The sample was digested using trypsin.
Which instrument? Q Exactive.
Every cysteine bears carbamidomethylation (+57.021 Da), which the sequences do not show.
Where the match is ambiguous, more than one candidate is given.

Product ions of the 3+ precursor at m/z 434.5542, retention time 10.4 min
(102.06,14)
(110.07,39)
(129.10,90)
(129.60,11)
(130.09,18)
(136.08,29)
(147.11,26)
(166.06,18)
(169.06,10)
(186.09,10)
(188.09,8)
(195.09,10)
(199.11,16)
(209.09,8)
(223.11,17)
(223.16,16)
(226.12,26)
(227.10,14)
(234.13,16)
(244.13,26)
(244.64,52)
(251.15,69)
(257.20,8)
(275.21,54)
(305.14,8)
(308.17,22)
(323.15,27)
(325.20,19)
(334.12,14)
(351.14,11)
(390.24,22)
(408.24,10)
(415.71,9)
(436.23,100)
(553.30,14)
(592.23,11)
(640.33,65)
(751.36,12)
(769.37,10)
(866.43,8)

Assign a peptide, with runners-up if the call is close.
LHGQPESYDKK
Reliability: 0.99

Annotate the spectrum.
imm. E = 102.06; imm. H = 110.07; y1-H2O = 129.10; y2-NH3++ = 129.60; y1-NH3 = 130.09; imm. Y = 136.08; y1 = 147.11; int GQ = 186.09; int HG = 195.09; int PE-CO = 199.11; int PE-H2O = 209.09; a2 = 223.16; int QP = 226.12; int PE = 227.10; int DK = 244.13; b2 = 251.15; y2-H2O = 257.20; y2 = 275.21; b3 = 308.17; int HGQ = 323.15; y3 = 390.24; a4 = 408.24; b4 = 436.23; y4 = 553.30; int PESYD = 592.23; y5 = 640.33; y6-H2O = 751.36; y6 = 769.37; y7 = 866.43

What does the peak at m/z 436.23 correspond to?
m/z 436.23: b4, the first 4 residues (LHGQ), charge 1+.

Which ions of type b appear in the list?
b2, b3 and b4.